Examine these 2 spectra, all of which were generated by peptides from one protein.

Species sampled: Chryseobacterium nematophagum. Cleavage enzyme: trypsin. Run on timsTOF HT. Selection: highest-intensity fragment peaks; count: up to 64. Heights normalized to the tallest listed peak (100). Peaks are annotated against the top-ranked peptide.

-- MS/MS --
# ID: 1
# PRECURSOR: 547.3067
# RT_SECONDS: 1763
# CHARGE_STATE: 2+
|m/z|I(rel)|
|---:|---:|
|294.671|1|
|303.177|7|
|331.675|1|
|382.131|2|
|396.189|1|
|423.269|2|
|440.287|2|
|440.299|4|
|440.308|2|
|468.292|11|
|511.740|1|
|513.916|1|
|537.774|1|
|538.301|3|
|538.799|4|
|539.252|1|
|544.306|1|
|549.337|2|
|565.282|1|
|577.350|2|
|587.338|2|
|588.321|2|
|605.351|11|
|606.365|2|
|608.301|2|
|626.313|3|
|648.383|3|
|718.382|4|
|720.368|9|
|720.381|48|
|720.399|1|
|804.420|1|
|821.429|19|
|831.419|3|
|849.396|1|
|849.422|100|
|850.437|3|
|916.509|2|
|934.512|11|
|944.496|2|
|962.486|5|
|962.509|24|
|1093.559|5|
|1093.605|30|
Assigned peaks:
- y(5)+, 626.313
- b(4)+, 468.292
- b(5)+ +H, 605.351
- b(5)++, 303.177
- b(6)+ +D, 720.381
- b(7)+ +E, 849.422
- b(8)+ +L, 962.509
- y(5)-H2O+, 608.301
- b(5)-H2O+, 587.338
- b(5)-NH3+, 588.321
- b(5)-NH3++, 294.671
- b(7)-H2O+, 831.419
- b(8)-H2O+, 944.496
- a(4)+, 440.299
- a(7)+, 821.429
- a(8)+, 934.512
- prec-H2O++, 538.301
- prec-NH3++, 538.799
- prec+, 1093.605
Rank 1: RPTIHDELL (almost certain, 99%)

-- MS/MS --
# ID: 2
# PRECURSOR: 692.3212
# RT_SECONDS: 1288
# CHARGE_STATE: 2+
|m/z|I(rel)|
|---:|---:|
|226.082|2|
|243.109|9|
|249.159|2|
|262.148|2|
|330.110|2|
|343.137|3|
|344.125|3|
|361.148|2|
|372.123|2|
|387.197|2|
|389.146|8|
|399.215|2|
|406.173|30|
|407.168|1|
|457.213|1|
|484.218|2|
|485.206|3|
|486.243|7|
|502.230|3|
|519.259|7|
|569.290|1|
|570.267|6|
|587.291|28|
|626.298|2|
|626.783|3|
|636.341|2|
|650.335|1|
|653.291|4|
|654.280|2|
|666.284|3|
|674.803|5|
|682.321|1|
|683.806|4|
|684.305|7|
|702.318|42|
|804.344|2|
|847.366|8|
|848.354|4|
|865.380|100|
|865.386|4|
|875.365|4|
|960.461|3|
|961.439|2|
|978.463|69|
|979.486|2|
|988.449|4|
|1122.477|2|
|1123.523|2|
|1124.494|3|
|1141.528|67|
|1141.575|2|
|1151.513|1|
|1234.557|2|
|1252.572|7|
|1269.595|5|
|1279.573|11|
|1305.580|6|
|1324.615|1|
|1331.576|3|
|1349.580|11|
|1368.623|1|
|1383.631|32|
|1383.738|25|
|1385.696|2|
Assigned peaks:
- y(2)+ +SR, 262.148
- y(3)+ +H, 399.215
- y(4)+ +S, 486.243
- y(5)+ +T, 587.291
- y(6)+ +D, 702.318
- y(7)+ +Y, 865.380
- y(8)+ +L, 978.463
- y(9)+ +Y, 1141.528
- y(10)+ +Q, 1269.595
- b(2)+ +NQ, 243.109
- b(3)+ +Y, 406.173
- b(4)+ +L, 519.259
- b(5)+ +Y, 682.321
- b(9)+, 1122.477
- y(5)-NH3+, 570.267
- y(6)-H2O+, 684.305
- y(7)-H2O+, 847.366
- y(7)-NH3+, 848.354
- y(8)-H2O+, 960.461
- y(8)-NH3+, 961.439
- y(9)-H2O+, 1123.523
- y(9)-NH3+, 1124.494
- y(10)-NH3+, 1252.572
- y(10)-H2O++, 626.298
- y(10)-NH3++, 626.783
- b(2)-NH3+, 226.082
- b(3)-NH3+, 389.146
- b(4)-NH3+, 502.230
- prec-NH3++, 683.806
- prec+, 1383.631
Rank 1: NQYLYDTSHSR (almost certain, 99%)

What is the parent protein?
CHAP domain-containing protein (D1632_15870, A0A3M7L8V7).

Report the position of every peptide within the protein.
NQYLYDTSHSR (116-126), RPTIHDELL (211-219).

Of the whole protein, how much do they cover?
In residues: 20 of 219, or 9%.